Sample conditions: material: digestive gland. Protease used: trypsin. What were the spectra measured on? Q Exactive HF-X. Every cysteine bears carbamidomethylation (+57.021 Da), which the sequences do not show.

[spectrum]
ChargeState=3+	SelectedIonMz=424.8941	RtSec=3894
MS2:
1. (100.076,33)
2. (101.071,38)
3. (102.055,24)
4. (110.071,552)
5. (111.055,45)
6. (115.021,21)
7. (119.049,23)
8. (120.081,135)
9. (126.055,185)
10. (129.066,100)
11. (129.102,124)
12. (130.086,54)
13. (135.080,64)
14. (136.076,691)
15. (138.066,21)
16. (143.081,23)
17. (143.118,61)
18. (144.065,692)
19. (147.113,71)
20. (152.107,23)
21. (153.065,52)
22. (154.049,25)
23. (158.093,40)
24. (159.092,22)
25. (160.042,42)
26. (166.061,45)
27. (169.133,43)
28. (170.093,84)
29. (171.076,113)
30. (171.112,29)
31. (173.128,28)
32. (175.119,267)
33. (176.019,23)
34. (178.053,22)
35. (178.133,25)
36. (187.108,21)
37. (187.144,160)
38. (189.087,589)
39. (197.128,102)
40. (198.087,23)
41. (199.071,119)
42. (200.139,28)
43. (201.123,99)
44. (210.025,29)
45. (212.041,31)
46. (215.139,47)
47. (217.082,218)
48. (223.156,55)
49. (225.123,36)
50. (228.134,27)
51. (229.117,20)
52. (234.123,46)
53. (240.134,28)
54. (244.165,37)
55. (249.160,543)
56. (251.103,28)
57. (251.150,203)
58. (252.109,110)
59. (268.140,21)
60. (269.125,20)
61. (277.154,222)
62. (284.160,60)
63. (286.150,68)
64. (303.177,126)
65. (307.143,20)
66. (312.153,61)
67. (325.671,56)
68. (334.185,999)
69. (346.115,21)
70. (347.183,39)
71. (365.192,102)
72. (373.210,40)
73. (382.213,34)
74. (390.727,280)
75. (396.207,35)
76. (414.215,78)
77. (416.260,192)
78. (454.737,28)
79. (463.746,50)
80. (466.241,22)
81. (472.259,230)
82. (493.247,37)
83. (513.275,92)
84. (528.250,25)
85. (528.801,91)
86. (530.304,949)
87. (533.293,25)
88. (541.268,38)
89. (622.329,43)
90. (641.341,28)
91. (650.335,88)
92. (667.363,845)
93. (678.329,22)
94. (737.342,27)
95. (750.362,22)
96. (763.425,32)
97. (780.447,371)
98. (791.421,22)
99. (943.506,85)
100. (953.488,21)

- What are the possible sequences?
  * DTLYLHNIQR (99%)

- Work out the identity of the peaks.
  imm. Q at 101.071; imm. H at 110.071; imm. Y at 136.076; y1-NH3+ at 158.093; y1+ at 175.119; int. TL-CO at 187.144; a2+ at 189.087; int. TL-H2O at 197.128; b2-H2O+ at 199.071; int. NI-CO at 200.139; int. TL at 215.139; b2+ at 217.082; int. LH-CO at 223.156; int. NI at 228.134; int. LY-CO at 249.160; int. LH at 251.150; int. HN at 252.109; int. LY at 277.154; y2-NH3+ at 286.150; y2+ at 303.177; b3-H2O+ at 312.153; y5-NH3++ at 325.671; y5++ at 334.185; int. LHN at 365.192; y6-NH3++ at 382.213; y6++ at 390.727; int. YLH at 414.215; y3+ at 416.260; y7-NH3++ at 463.746; y7++ at 472.259; y4-NH3+ at 513.275; y8++ at 528.801; y4+ at 530.304; b9-NH3++ at 541.268; y5-NH3+ at 650.335; y5+ at 667.363; y6-NH3+ at 763.425; y6+ at 780.447; y7+ at 943.506

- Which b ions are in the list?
  b2.

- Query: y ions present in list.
  y1, y2, y3, y4, y5, y6, y7 and y8.

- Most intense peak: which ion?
  mz=334.185; ion=y5++; description=the last 5 residues (HNIQR), charge 2+